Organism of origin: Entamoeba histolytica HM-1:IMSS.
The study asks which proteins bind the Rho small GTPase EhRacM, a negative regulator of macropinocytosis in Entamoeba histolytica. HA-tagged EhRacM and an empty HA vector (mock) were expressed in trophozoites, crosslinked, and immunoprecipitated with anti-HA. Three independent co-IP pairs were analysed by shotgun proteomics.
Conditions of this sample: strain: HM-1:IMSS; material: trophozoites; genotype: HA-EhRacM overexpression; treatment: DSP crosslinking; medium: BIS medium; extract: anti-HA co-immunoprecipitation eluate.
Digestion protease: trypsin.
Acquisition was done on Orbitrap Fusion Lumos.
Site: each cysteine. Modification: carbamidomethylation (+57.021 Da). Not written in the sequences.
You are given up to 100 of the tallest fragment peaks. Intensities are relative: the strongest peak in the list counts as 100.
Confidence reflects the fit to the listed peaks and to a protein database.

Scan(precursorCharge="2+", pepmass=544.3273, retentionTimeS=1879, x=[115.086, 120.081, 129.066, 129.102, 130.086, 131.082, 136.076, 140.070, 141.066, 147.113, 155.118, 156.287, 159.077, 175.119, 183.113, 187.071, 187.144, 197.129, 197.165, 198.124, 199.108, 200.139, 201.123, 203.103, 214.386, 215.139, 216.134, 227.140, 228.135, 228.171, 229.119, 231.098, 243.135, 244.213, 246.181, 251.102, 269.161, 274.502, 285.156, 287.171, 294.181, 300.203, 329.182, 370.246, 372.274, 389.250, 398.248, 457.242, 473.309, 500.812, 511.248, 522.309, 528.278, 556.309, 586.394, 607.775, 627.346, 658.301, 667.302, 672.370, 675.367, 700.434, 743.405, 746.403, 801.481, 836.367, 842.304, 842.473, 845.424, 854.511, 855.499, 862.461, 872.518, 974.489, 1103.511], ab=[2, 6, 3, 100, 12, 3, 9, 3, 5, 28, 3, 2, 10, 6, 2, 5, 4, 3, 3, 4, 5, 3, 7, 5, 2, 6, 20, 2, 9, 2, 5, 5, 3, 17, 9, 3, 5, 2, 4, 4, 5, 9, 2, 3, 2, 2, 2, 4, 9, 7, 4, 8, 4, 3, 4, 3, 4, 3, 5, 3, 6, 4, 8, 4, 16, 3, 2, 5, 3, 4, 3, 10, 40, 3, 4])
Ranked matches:
- SKATNLGAVVK (near certain, 99%)
Molecular formula: C47H86N14O15
Theoretical neutral mass: 1086.6397 Da
Intensity explained: 58%
Backbone bonds with an ion: 10 of 10
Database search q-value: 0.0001
Organism: Entamoeba histolytica
Annotation: 129.102 -> y1-H2O | 130.086 -> y1-NH3 | 147.113 -> y1 | 198.124 -> b2-H2O | 199.108 -> b2-NH3 | 216.134 -> b2 | 228.135 -> GAV internal | 228.171 -> y2-H2O | 246.181 -> y2 | 269.161 -> b3-H2O | 285.156 -> NLG internal | 287.171 -> b3 | 329.182 -> TNL internal | 473.309 -> y5 | 500.812 -> y10 2+ | 586.394 -> y6 | 672.370 -> b7 | 700.434 -> y7 | 743.405 -> b8 | 801.481 -> y8 | 842.473 -> b9 | 854.511 -> y9-H2O | 855.499 -> y9-NH3 | 872.518 -> y9